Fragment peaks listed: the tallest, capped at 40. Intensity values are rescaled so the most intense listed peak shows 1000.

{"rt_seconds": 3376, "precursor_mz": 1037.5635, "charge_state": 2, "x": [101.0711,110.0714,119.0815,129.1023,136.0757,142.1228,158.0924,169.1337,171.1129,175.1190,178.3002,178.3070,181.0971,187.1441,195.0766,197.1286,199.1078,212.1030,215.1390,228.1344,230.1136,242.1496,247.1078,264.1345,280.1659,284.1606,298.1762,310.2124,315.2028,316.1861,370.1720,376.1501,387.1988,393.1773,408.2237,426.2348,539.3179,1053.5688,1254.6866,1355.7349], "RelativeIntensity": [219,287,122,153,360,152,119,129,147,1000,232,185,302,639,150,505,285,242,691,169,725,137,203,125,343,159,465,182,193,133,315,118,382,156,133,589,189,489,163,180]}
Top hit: ITITQYTSLPTVQIQPDR (possible)
Peak assignments: 101.0711 = immonium Q | 136.0757 = immonium Y | 158.0924 = y1-NH3 | 171.1129 = int PT-CO | 175.1190 = y1 | 181.0971 = int PT-H2O | 187.1441 = a2 | 197.1286 = b2-H2O | 199.1078 = int PT | 212.1030 = int TQ-H2O | 215.1390 = b2 | 228.1344 = int VQ | 230.1136 = int TQ | 242.1496 = int QI | 280.1659 = int SLP-H2O | 298.1762 = int SLP | 310.2124 = b3-H2O | 316.1861 = int TIT | 370.1720 = y3-NH3 | 387.1988 = y3 | 393.1773 = int TQY | 426.2348 = int PTVQ | 539.3179 = b5-H2O | 1053.5688 = y9

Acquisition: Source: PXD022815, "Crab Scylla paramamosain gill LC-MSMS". Material from Scylla paramamosain was analysed. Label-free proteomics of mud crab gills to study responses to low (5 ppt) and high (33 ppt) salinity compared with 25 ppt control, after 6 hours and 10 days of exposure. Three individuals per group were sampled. Enzyme: trypsin. Instrument = Orbitrap Fusion Lumos; fragmentation = HCD.